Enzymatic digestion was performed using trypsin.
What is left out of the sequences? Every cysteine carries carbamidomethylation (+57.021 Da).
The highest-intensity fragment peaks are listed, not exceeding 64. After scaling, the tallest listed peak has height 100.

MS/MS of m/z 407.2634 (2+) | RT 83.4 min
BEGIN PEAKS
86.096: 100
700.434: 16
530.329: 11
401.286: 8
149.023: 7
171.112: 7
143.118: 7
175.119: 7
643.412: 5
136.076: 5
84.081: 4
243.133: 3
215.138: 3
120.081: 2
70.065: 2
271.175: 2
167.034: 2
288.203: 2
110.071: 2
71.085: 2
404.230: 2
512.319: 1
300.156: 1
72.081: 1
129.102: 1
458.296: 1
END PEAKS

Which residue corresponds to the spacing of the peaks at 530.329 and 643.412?
The residue matching the gap of 113.083 is leucine or isoleucine (L/I), residue mass 113.084.

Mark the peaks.
175.119 = y1 +R | 288.203 = y2 +L | 401.286 = y3 +L | 530.329 = y4 +E | 643.412 = y5 +L | 700.434 = y6 +G | 171.112 = b2 +LG | 271.175 = y2-NH3 | 512.319 = y4-H2O | 143.118 = a2 | 215.138 = internal LE-CO | 243.133 = internal LE | 300.156 = internal GLE | 86.096 = immonium L/I

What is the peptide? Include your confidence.
LGLELLR
Reliability: confident
Alternatives: n/a

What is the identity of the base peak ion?
m/z 86.096: immonium L/I, the immonium ion of leucine or isoleucine.